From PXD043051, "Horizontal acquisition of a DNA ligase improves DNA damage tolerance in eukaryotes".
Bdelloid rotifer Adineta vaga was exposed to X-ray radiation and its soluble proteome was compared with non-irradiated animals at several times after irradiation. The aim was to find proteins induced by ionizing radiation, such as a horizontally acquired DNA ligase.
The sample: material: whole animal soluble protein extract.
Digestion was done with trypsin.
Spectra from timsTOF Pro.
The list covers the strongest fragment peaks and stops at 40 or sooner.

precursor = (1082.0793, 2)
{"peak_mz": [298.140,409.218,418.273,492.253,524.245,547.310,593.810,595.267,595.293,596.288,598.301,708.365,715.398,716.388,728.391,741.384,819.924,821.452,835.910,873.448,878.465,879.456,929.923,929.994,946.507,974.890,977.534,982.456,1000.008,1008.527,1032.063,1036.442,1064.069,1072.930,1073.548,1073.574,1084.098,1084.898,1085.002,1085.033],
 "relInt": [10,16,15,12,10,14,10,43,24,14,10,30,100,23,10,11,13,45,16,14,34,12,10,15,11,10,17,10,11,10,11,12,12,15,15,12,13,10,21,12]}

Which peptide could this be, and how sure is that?
* TAVHDAILHDLVYPAEITGK [99%]

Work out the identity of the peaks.
298.14 is int PAE; 409.22 is b4; 418.27 is y4; 524.25 is b5; 547.31 is y5; 593.81 is b11++; 595.29 is b6; 708.37 is b7; 715.40 is y7; 728.39 is y13++; 821.45 is b8; 873.45 is b16++; 878.47 is y8; 929.99 is b17++; 946.51 is y17++; 977.53 is y9; 1000.01 is b19-H2O++; 1073.55 is b10; 1073.57 is precursor-NH3++

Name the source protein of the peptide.
40S ribosomal protein S7 (EDS130_LOCUS14143, A0A814FSQ2, Adineta ricciae), residues 168 to 187; it is shared, with other genes numbering 7.

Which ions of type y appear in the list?
y4, y5, y7, y8, y9, y13 and y17.

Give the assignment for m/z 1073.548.
For m/z 1073.548, the assignment is b10: the first 10 residues (TAVHDAILHD), charge 1+.

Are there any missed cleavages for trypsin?
None present.